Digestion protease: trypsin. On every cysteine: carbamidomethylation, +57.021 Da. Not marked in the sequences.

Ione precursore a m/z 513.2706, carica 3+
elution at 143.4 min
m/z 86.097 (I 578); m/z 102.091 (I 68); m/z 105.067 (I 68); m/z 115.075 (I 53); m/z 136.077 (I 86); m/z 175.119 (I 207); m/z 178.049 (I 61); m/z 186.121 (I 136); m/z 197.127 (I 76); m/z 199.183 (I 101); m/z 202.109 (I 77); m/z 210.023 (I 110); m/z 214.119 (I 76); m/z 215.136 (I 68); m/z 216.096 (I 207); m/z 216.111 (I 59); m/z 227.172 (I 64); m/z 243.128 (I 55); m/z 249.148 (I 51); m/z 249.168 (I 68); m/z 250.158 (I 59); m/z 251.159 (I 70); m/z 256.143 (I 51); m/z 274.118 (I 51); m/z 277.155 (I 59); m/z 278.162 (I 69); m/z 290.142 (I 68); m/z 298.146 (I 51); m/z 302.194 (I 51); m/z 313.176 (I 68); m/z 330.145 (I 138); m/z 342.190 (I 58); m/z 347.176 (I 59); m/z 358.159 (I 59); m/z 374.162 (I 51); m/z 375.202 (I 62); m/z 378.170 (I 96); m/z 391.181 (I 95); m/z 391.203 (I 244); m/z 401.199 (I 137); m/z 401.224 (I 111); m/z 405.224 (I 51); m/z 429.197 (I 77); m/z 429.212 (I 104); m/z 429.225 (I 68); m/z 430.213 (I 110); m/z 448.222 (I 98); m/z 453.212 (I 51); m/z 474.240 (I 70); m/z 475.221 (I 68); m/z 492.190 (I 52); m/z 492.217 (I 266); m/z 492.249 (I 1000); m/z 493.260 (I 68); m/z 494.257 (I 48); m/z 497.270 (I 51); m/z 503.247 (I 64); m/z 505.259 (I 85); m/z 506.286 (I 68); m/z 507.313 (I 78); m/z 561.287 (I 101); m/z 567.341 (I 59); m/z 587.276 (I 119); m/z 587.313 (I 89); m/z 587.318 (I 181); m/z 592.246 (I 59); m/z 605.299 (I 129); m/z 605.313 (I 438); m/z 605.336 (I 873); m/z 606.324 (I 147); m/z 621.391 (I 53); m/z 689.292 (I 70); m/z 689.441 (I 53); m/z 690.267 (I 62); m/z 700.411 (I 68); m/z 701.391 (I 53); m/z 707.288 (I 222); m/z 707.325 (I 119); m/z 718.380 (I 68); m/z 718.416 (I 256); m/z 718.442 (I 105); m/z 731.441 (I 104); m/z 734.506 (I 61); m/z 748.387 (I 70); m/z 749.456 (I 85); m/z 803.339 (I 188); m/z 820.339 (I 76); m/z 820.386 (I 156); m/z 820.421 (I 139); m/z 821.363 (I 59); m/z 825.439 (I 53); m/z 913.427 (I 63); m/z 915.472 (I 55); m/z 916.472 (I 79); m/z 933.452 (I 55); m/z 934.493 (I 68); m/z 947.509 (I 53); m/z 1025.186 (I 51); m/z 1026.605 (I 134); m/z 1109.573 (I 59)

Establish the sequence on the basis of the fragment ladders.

Precursor record: m/z 513.2706 | charge 3+ | neutral mass 1536.790 Da.

For the y series, read from the C-terminus and start from water plus a proton (19.018):
y1 175.119: +156.101 = R
y2 290.142: +115.023 = D
y3 391.203: +101.061 = T
y4 492.249: +101.046 = T
y5 605.336: +113.087 = L/I
y6 718.416: +113.080 = L/I
y ion 1109.573: +391.157 = a stretch that the mass alone does not identify
From: last y ion; to: whole peptide (MH+); difference: 428.22 = a stretch that the mass alone does not identify

b ions read from the N-terminal end; the starting point is a proton (1.007):
b2 216.096: +215.089 = a gap (could be N + T, or Q + S, in either order)
b3 330.145: +114.049 = N
b4 429.212: +99.067 = V
b6 707.288: +278.076 = a gap (could be D + Y, or M + M(+15.99), in either order)
b7 820.386: +113.098 = L/I
b8 933.452: +113.066 = L/I

That gives {215.089}NV{278.076}LLLTTDR; these steps do not settle the rest. L = Leu or Ile.

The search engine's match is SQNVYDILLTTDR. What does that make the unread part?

215.089 = SQ (calculated 215.091)
278.076 = YD (calculated 278.090)
Whole peptide: calculated 1536.778 Da, measured 1536.790.

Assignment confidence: secure, 99%
Interpreted peaks: y4 492.25; y5 605.34; L/I immonium 86.10; int NVYD 492.22; y6 718.42; y3 391.20; b6 707.29; y1 175.12; b2 216.10; b7-NH3 803.34; b7 820.39; b3 330.15; int NV-CO 186.12; b4 429.21; int IL-CO 199.18; int VYD 378.17; y5-H2O 587.31; Y immonium 136.08; b8-NH3 916.47; int NV 214.12; int LT-H2O 197.13; y4-H2O 474.24; b6-H2O 689.29; int LT 215.14; y6-H2O 700.41; y2 290.14; y4-NH3 475.22; y4 M+1 493.26; int IL 227.17; b6-NH3 690.27; y9 1109.57; b8 933.45; b8-H2O 915.47; y6-NH3 701.39; y3-NH3 374.16